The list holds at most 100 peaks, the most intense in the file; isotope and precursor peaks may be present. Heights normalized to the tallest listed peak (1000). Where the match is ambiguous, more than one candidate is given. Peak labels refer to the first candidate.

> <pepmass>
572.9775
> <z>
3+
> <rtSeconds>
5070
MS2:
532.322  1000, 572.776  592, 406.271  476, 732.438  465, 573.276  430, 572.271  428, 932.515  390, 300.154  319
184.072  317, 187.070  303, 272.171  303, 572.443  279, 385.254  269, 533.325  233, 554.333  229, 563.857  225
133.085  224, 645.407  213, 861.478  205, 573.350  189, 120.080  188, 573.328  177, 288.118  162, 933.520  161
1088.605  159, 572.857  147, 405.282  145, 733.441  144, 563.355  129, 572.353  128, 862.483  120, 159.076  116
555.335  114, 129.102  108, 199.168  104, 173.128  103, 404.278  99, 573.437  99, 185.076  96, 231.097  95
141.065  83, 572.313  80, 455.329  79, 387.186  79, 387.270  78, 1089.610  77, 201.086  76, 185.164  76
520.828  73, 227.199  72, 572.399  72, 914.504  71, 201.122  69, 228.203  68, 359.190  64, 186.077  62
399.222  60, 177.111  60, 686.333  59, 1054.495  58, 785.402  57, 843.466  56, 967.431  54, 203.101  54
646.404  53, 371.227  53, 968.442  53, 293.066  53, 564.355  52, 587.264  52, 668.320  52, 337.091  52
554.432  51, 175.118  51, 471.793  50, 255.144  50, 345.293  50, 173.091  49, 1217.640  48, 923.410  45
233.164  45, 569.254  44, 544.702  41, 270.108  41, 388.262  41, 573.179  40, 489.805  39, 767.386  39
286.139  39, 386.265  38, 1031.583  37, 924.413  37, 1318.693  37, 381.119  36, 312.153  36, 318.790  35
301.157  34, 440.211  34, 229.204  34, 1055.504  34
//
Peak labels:
120.080 imm(F)
159.076 a2
173.091 internal AE-CO
173.128 internal VT-CO
175.118 y1
187.070 b2
201.086 internal AE
201.122 internal VT
203.101 internal TE-CO
231.097 internal TE
255.144 y2-NH3
270.108 internal TEG-H2O
272.171 y2
286.139 internal EGV
288.118 internal TEG
300.154 b3
301.157 b3 isotope
371.227 a4
385.254 y3
387.186 internal VTEG
399.222 b4
532.322 y4
533.325 y4 isotope
645.407 y5
646.404 y5 isotope
668.320 b7-H2O
686.333 b7
732.438 y6
733.441 y6 isotope
767.386 b8-H2O
785.402 b8
843.466 y7-H2O
861.478 y7
862.483 y7 isotope
914.504 y8-H2O
932.515 y8
933.520 y8 isotope
1031.583 y9
1054.495 b11-H2O
1055.504 b11-H2O isotope
1088.605 y10
1089.610 y10 isotope
1217.640 y11
1318.693 y12
Rank 1: GELVTEGVAESLFLPR 99%
Elemental formula: C77H125N19O25
Share of listed intensity explained: 49%
Protein match: HLA class II histocompatibility antigen, DP alpha 1 chain (HLA-DPA1, P20036)
Location: 156-171
Precursor neutral mass: 1715.911 Da
Order not shown by the fragments: G1-E2

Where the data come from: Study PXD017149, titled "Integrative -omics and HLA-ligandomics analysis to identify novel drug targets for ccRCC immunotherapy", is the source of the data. Sample: Homo sapiens. Sample conditions: material: tumor tissue; clinical group: clear cell renal cell carcinoma; extract: HLA class II peptides (Tü39 and L243 immunoprecipitation). No protease digestion was performed before the peptides were measured. Spectra from LTQ Orbitrap, fragmentation method HCD.